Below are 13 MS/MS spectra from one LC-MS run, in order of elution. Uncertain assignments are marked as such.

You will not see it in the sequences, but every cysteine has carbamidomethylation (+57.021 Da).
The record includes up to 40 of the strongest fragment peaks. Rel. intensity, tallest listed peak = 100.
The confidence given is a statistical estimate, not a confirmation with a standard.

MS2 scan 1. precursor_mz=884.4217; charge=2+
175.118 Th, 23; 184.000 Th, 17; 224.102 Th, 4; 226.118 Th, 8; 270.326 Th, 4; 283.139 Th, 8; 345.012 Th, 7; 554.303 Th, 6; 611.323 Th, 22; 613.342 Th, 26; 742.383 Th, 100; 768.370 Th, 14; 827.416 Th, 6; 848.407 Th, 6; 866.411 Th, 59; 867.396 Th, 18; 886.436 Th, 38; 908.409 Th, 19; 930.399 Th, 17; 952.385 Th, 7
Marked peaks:
y1 175.12
y6 613.34
y7 742.38
y9 886.44
int. PQ 226.12
int. GPQ 283.14
What it could be: {"GEAGP[Oxidation]QGP[Oxidation]RGSEGPQGVR": 0.35}

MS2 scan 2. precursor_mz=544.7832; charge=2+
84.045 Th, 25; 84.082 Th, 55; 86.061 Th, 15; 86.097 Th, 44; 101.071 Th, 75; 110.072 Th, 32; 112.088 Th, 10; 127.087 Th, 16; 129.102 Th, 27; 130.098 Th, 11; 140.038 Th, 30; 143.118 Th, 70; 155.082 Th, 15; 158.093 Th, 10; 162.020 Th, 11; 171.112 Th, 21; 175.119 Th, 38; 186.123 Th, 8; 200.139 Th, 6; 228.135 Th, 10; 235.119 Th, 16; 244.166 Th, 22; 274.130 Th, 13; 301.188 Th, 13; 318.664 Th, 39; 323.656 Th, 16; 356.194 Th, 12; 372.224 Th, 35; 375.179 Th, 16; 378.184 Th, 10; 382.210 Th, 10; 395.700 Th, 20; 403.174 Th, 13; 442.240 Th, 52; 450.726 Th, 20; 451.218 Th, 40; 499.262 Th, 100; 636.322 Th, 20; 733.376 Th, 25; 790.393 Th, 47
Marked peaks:
y1 175.12
y4 442.24
y5 499.26
y6 636.32
y6 2+ 318.66
y7 733.38
y8 790.39
y8 2+ 395.70
b2 171.11
b4 356.19
y1-NH3 158.09
y9-NH3 2+ 451.22
a2 143.12
int. GP-CO 127.09
int. GP 155.08
int. PH 235.12
Imm-Q-NH3 84.05
Imm-L/I 86.10
Imm-Q 101.07
Imm-H 110.07
Imm-R-NH3 112.09
What it could be: {"GLQGPHGPP[Oxidation]GR": 0.70}

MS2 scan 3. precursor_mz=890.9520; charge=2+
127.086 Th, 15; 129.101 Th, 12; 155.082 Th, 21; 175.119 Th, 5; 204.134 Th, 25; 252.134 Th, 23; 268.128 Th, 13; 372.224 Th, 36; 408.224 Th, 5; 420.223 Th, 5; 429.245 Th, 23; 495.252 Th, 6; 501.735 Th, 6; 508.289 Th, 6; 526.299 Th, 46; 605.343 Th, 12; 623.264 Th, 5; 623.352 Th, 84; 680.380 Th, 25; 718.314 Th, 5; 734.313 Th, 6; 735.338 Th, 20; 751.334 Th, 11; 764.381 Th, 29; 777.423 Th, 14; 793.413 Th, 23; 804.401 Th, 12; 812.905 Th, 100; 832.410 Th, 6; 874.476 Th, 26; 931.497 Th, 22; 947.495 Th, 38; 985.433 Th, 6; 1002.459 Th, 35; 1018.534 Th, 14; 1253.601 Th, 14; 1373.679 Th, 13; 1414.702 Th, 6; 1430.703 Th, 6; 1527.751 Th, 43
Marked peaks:
y2 204.13
y4 372.22
y5 429.25
y6 526.30
y7 623.35
y8 680.38
y9 793.41
y11 947.50
y12 1018.53
y16 1373.68
y17 1430.70
y18 1527.75
y18 2+ 764.38
y19 2+ 812.91
b5 408.22
y19-NH3 2+ 804.40
y20-H2O 2+ 832.41
a2 129.10
int. GP-CO 127.09
int. GP 155.08
int. GPP 252.13
int. GPP[Oxidation] 268.13
int. PPGPA 420.22
What it could be: {"VGPPGPSGNAGPP[Oxidation]GPPGPAGK": 0.45, "VGPPGPSGNAGP[Oxidation]PGPPGPAGK": 0.05, "VGPPGP[Oxidation]SGNAGPPGPPGPAGK": 0.05}

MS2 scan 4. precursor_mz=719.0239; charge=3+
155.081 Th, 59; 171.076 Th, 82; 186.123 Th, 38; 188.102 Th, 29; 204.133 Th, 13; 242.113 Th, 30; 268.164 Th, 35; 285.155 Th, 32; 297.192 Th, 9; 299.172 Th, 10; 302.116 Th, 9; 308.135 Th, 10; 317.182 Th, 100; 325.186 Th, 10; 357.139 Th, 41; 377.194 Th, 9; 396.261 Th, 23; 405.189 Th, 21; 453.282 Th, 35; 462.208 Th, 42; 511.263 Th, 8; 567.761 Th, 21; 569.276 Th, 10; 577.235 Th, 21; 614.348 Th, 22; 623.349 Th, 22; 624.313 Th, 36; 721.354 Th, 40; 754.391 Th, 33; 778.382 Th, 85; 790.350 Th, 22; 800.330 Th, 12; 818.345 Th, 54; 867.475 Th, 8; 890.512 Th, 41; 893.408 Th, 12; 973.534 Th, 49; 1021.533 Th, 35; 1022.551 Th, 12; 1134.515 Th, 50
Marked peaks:
y2 204.13
y3 317.18
y5 511.26
y6 624.31
y7 721.35
y8 778.38
y9 893.41
y12 1134.52
y12 2+ 567.76
b2 155.08
b3 268.16
b4 325.19
b5 453.28
b7 623.35
b10 890.51
b11 1021.53
y2-H2O 186.12
y3-H2O 299.17
a4 297.19
int. P[Oxidation]G 171.08
int. P[Oxidation]GA 242.11
int. GMP[Oxidation] 302.12
int. P[Oxidation]GH 308.14
int. P[Oxidation]GAD 357.14
int. PLGK 396.26
int. PP[Oxidation]GH 405.19
int. P[Oxidation]GLPGM 569.28
What it could be: {"GPLGKP[Oxidation]GLPGMP[Oxidation]GADGPP[Oxidation]GHP[Oxidation]GK": 0.65, "GPLGKPGLP[Oxidation]GMP[Oxidation]GADGPP[Oxidation]GHP[Oxidation]GK": 0.05}

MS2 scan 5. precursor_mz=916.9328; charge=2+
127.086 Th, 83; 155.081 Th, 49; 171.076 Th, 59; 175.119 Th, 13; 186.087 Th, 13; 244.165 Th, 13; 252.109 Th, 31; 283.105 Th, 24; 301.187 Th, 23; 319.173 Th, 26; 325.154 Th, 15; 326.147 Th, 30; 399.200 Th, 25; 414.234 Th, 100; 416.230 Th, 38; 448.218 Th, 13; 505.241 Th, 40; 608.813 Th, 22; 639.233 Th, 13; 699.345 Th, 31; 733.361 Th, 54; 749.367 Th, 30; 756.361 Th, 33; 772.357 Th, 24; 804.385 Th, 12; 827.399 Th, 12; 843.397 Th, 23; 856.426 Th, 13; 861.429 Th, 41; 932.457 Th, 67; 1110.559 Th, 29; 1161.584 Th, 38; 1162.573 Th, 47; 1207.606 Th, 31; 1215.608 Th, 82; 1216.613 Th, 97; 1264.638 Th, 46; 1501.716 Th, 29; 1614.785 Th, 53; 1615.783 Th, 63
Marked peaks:
y1 175.12
y3 319.17
y4 448.22
y5 505.24
y7 699.35
y8 756.36
y9 827.40
y12 1110.56
y13 1207.61
y14 1264.64
b2 155.08
b4 325.15
y18-CH4SO 1614.79
a2 127.09
y18-CH4SO isotope 1615.78
What it could be: {"GPP[Oxidation]GPM[Oxidation]GPP[Oxidation]GLAGPPGESGR": 0.40, "GPP[Oxidation]GP[Oxidation]MGPP[Oxidation]GLAGPPGESGR": 0.20}

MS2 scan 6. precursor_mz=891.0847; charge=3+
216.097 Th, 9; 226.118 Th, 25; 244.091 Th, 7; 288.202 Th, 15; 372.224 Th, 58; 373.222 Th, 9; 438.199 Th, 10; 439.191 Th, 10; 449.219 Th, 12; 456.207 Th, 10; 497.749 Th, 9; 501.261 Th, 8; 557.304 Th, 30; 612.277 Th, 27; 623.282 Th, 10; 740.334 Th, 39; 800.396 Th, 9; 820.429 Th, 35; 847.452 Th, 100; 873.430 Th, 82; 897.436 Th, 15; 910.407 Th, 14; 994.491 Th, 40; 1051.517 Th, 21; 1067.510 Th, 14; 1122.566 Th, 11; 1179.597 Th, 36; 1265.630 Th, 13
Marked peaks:
y4 372.22
y6 557.30
y9 800.40
y10 897.44
y10 2+ 449.22
y11 994.49
y11 2+ 497.75
y12 1051.52
y13 1122.57
b3 226.12
b8 740.33
b10 910.41
int. GAD 244.09
int. P[Oxidation]GPP[Oxidation]G 438.20
int. PGDRGE 612.28
What it could be: {"GAPGDRGEP[Oxidation]GPP[Oxidation]GPAGFAGPPGADGQPGAK": 0.35}

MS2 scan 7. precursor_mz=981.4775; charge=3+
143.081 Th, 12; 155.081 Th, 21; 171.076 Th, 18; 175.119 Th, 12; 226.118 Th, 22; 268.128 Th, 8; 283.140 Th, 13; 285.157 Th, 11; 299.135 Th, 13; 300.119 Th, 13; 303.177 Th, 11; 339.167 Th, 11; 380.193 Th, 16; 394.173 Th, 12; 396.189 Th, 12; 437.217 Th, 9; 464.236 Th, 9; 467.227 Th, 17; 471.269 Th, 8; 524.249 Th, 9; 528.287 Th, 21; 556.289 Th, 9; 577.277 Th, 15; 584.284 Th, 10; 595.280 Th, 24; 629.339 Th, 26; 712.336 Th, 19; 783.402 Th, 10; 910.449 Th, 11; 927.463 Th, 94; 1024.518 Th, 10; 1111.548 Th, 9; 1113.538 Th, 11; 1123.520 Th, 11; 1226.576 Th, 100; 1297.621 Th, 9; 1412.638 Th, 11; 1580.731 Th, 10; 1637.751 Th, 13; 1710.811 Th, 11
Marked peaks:
y1 175.12
y3 437.22
y4 524.25
y6 712.34
b10 927.46
int. GAP 226.12
int. EVTH 467.23
What it could be: {"SSVGAPVEVTHN[Deamidated]FQVDFVWKSTSFDR as its M+2 isotope": 0.45, "SSVGAPVEVTHNFQ[Deamidated]VDFVWKSTSFDR as its M+2 isotope": 0.15}

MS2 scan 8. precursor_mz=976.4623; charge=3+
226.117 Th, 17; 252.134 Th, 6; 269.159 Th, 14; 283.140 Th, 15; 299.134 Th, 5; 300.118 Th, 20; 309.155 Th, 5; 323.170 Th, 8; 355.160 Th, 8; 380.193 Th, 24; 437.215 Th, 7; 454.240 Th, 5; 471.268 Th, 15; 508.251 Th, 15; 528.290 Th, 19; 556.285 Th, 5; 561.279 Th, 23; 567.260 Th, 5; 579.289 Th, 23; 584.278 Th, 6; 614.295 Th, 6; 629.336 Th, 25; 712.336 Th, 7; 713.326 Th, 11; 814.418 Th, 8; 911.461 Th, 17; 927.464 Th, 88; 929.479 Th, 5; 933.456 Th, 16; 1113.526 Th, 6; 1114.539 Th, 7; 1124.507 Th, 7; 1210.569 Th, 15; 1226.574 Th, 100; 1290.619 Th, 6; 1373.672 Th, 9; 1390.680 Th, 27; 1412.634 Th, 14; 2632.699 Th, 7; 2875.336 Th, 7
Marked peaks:
y5 471.27
y6 528.29
y7 629.34
y9 814.42
y10 927.46
y12 1113.53
y13 1226.57
y15 1412.63
y26 2+ 1210.57
b3 252.13
b4 309.16
b5 380.19
b7 508.25
b8 579.29
b15 1290.62
y5-NH3 454.24
b8-H2O 561.28
int. PQ 226.12
int. GPQ 283.14
int. P[Oxidation]GQ 299.13
int. GEP[Oxidation] 300.12
int. PPGA 323.17
int. PAGE 355.16
int. PGPQG 437.22
What it could be: {"GPPGAAGAPGPQGFQGPAGEP[Oxidation]GEP[Oxidation]GQTGPAGAR": 0.40}

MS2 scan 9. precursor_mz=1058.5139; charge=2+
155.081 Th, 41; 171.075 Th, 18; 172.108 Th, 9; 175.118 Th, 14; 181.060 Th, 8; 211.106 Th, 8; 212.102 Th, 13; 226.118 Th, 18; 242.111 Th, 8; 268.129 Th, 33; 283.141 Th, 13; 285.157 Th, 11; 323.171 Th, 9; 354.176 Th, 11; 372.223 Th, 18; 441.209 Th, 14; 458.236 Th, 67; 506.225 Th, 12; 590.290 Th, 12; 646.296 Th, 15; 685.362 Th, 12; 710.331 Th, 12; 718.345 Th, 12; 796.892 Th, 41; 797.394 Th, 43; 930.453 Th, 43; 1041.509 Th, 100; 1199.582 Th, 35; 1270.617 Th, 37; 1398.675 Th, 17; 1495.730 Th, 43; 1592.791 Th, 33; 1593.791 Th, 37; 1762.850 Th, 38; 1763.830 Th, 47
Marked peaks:
y1 175.12
y4 458.24
y6 646.30
y10 1041.51
y12 1199.58
y13 1270.62
y15 1398.68
y16 1495.73
y17 1592.79
y17 2+ 796.89
y19 1762.85
y20 2+ 930.45
b5 354.18
b9 718.35
y4-NH3 441.21
a3 172.11
int. GP 155.08
int. P[Oxidation]G 171.08
int. PP[Oxidation] 211.11
int. AGP 226.12
int. GPP[Oxidation] 268.13
int. PPGA 323.17
y17 2+ isotope 797.39
y17 isotope 1593.79
What it could be: {"GAAGPP[Oxidation]GPPGAAGTPGLQGMPGER": 0.40}

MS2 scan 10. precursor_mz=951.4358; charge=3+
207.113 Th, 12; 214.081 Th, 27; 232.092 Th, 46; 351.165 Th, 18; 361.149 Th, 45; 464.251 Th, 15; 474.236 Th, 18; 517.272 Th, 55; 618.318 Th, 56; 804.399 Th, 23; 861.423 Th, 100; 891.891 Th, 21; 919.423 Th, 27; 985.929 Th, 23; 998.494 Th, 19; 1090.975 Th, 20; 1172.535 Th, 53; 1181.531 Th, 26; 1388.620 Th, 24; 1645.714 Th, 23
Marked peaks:
y5 517.27
y6 618.32
y7 804.40
y8 861.42
y11 1172.54
y13 1388.62
y15 1645.71
y16 2+ 891.89
y18 2+ 985.93
b3 232.09
y20-NH3 2+ 1090.98
b3-H2O 214.08
b4-H2O 361.15
b5-H2O 474.24
What it could be: {"SGSFLYQVSTHEQSESSHGWTGPSTR": 0.90}

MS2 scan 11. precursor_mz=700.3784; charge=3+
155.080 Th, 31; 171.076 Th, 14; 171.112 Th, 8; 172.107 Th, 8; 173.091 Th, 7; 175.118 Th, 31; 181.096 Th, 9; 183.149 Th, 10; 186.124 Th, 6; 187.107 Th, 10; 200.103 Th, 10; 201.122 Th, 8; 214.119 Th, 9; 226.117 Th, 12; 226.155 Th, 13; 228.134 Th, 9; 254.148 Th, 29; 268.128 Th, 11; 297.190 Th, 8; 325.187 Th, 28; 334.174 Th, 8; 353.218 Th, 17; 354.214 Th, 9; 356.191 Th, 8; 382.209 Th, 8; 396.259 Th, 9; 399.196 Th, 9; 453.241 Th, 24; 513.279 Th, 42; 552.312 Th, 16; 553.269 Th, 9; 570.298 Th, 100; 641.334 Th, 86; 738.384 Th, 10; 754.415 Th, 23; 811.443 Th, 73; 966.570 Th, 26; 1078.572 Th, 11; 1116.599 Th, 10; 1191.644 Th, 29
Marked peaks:
y1 175.12
y5 513.28
y6 570.30
y7 641.33
y8 754.42
y9 811.44
y13 1191.64
b2 171.11
b4 325.19
b7 552.31
y4-NH3 399.20
y4-NH3 2+ 200.10
y6-NH3 553.27
a4 297.19
int. PG 155.08
int. P[Oxidation]G 171.08
int. AGP 226.12
int. GVA 228.13
int. PGV 254.15
int. P[Oxidation]GP 268.13
int. PGVAG 382.21
int. PGVAGA 453.24
What it could be: {"GLPGVAGAVGEP[Oxidation]GPLGIAGPP[Oxidation]GAR": 0.35}

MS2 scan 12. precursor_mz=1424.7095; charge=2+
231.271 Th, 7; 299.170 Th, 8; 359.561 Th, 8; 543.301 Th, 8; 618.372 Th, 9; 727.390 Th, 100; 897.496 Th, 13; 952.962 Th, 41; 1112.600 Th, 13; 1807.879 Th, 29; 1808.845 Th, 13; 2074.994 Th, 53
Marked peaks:
y7 727.39
y9 897.50
y12 1112.60
y19 1807.88
y20 2+ 952.96
y22 2074.99
int. GLQ 299.17
What it could be: {"GFTGLQGLP[Oxidation]GPP[Oxidation]GPNGEQGSAGIPGPFGPR": 0.35}

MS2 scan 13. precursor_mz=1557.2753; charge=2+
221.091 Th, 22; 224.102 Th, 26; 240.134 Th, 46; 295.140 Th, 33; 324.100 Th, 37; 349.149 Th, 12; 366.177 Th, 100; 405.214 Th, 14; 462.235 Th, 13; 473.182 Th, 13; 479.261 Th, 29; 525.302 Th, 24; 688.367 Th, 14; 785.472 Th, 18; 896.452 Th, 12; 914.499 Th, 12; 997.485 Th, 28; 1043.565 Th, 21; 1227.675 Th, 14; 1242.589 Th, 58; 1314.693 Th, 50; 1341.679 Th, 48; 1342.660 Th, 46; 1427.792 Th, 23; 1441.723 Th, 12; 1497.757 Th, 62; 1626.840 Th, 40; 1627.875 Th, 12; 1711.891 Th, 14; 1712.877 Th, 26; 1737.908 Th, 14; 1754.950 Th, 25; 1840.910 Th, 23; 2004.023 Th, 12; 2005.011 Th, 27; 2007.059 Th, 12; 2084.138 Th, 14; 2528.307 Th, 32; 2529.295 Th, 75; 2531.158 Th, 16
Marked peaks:
y7 896.45
y11 1242.59
y12 1341.68
y14 1497.76
y16 1711.89
y17 1840.91
y18 2004.02
y23 2528.31
b5 473.18
b10 997.49
int. QLY 405.21
int. PLSNL 525.30
int. PLSNLY 688.37
y18 isotope 2005.01
y23 isotope 2529.30
What it could be: {"GCP[Oxidation]AALPLSNLYETLGVVGSTTTQLYTDR": 0.35}

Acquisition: Sample from Homo sapiens. Recorded for this sample: material: skin, hip. Protease used: trypsin. Acquired on LTQ Orbitrap Velos.